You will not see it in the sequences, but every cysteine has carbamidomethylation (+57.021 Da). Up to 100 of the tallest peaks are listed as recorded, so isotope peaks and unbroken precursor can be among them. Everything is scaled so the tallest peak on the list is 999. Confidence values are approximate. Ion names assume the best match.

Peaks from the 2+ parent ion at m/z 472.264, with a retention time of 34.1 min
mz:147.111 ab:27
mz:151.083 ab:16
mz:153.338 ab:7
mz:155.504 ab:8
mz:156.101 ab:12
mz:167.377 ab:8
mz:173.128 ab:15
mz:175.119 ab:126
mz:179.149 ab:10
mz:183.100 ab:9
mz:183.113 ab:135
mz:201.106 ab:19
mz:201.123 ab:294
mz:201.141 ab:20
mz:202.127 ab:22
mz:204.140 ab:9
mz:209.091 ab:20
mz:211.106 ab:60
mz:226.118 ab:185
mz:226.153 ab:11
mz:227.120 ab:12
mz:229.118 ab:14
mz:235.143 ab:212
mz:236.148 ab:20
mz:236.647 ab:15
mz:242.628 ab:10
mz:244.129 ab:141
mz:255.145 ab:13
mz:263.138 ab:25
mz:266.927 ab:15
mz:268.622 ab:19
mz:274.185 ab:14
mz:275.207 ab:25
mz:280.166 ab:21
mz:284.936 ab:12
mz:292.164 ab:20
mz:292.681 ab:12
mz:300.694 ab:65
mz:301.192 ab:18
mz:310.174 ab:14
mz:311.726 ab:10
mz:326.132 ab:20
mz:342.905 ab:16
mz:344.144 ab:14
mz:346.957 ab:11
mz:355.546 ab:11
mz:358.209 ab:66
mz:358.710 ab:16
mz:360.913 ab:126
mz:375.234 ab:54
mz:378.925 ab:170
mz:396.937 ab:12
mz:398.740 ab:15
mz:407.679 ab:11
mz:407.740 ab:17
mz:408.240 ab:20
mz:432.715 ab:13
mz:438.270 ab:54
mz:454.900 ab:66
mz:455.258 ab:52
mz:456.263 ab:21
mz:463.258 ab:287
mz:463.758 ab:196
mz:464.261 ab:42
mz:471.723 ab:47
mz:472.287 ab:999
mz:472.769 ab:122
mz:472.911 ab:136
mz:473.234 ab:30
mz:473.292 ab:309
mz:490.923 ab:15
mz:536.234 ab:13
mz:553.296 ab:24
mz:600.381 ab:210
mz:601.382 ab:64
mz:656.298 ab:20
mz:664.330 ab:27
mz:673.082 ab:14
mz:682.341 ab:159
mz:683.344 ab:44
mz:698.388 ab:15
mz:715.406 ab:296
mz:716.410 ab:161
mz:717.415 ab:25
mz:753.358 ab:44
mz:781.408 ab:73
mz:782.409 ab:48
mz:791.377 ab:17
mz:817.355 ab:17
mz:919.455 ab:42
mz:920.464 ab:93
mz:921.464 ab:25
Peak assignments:
- 175.119: y1
- 274.185: y2
- 375.234: y3
- 600.381: y5
- 300.694: y5++
- 715.406: y6
- 358.209: y6++
- 407.740: y7++
- 229.118: b2
- 344.144: b3
- 455.258: y4-NH3
- 698.388: y6-NH3
- 398.740: y7-H2O++
- 211.106: b2-H2O
- 326.132: b3-H2O
- 201.123: a2
- 463.258: precursor-H2O++
- 226.153: int KP
- 244.129: int DK
- 202.127: a2 isotope
- 358.710: y6++ isotope
- 456.263: y4-NH3 isotope
- 463.758: precursor-H2O++ isotope
- 464.261: precursor-H2O++ 2nd isotope
- 601.382: y5 isotope
- 716.410: y6 isotope
- 717.415: y6 2nd isotope
Top hit: EVDKPTVR
P(correct): 99%
Modifications: none
Chemical formula: C40H70N12O14
Theoretical neutral mass: 942.5134 Da
Intensity explained: 38%
Bonds covered: 6 of 7
Protein's organism: Bdellovibrio bacteriovorus
Measured neutral mass: 942.513 Da
Order taken from the database: K4-P5
Probably mixed in: YVEDYKK, charge 2, m/z 472.74; its peaks: y1 147.111, b2 263.138, y2 275.207, y3 438.270, y4 553.296, y5 682.341, y6 781.408

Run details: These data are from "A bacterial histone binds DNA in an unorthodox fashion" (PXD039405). Experimental condition: organism: Bdellovibrio bacteriovorus; material: cells; extract: whole cell extract; method: Q Exactive, HCD, 120 min gradient. Proteins were proteolysed with trypsin. Ion dissociation was performed by HCD.